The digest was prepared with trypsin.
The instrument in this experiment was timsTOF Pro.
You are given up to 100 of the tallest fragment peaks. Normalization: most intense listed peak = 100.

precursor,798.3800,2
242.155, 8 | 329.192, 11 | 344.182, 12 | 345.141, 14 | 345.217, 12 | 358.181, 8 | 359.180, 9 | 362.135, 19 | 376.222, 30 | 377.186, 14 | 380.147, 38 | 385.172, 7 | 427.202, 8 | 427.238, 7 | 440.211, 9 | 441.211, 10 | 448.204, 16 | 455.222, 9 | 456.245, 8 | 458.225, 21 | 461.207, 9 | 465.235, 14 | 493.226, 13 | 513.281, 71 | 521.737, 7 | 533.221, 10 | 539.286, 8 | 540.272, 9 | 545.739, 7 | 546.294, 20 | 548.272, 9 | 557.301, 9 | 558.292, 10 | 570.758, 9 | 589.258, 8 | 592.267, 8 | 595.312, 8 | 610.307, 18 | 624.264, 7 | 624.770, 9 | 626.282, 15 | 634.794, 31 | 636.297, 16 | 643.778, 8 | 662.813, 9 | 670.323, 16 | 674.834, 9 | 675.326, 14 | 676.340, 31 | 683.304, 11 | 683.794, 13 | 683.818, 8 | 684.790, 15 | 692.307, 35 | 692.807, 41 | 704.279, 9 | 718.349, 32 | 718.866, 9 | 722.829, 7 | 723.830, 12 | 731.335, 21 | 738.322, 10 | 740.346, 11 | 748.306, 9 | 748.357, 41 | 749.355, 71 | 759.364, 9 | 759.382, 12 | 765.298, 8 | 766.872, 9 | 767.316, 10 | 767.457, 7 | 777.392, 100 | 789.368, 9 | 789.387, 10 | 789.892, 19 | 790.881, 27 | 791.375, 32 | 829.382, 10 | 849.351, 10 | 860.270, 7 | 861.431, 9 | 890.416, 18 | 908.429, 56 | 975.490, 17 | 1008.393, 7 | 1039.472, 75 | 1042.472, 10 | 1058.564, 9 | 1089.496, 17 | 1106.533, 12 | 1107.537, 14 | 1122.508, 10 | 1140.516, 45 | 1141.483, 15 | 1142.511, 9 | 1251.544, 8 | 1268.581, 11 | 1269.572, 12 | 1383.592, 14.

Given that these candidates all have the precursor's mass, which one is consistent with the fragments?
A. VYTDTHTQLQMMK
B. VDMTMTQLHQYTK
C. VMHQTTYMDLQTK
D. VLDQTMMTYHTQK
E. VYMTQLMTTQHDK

VLDQTMMTYHTQK, choice D.

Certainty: firm
Fragment ions: {"y6+": 777.392, "y8+": 1039.472, "y4+": 513.281, "y7+": 908.429, "y9+": 1140.516, "y11++ M+1": 692.807, "y11++": 692.307, "y5+": 676.340, "y10++": 634.794, "y3+": 376.222, "internal-LDQT": 458.225, "y7-H2O+": 890.416, "b6-H2O+": 670.323, "y10-NH3++": 626.282, "internal-DQT": 345.141, "y11+": 1383.592, "y11-NH3++": 683.794, "y6-H2O+": 759.382, "y10+": 1268.581, "y11-H2O++": 683.304, "y12-NH3++": 740.346, "internal-MTYH": 533.221, "y9-H2O+": 1122.508, "b5-NH3+": 540.272, "b5+": 557.301, "y9++": 570.758, "parent-H2O++": 789.368, "b5-H2O+": 539.286, "y10-NH3+": 1251.544, "b4+": 456.245}